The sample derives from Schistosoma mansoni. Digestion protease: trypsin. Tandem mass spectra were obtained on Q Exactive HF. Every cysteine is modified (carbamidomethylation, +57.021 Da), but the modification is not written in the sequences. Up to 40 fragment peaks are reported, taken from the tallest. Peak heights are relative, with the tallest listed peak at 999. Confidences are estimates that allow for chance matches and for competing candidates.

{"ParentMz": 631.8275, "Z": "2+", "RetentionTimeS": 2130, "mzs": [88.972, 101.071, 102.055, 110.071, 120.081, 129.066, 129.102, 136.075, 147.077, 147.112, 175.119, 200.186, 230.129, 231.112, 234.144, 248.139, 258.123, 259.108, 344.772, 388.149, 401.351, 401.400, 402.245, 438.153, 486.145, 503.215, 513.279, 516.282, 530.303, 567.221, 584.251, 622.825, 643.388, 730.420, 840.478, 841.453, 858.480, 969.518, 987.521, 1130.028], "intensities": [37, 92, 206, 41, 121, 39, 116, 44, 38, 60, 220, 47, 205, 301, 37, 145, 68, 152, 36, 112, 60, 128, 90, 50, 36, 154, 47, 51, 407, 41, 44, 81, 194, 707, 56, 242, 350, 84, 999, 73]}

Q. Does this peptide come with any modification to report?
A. None to report.

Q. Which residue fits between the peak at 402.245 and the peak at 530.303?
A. The residue mass of glutamine (Q) is 128.059, which matches the gap of 128.058.

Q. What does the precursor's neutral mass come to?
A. In daltons, 1261.640, from (m/z − 1.00728) × 2.

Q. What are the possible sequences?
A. QFEQSIQQVR
Assignment confidence: near certain, 99%
Other contenders: nothing close

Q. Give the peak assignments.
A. 175.12 [y1], 402.25 [y3], 530.30 [y4], 643.39 [y5], 730.42 [y6], 858.48 [y7], 987.52 [y8], 513.28 [y4-NH3], 841.45 [y7-NH3], 969.52 [y8-H2O], 258.12 [b2-H2O], 259.11 [b2-NH3], 388.15 [b3-NH3], 101.07 [a1], 248.14 [a2], 622.83 [precursor-H2O(2+)], 102.06 [imm E], 120.08 [imm F]

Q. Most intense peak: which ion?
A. The ion at m/z 987.521 is y8, corresponding to the last 8 residues (EQSIQQVR), charge 1+.

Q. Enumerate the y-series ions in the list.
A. y1, y3, y4, y5, y6, y7 and y8.

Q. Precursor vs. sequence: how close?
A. Calc. m/z 631.8280, error -0.8 ppm.

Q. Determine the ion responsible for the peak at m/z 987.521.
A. The ion y8 gives the peak at m/z 987.521; it corresponds to the last 8 residues (EQSIQQVR), charge 1+.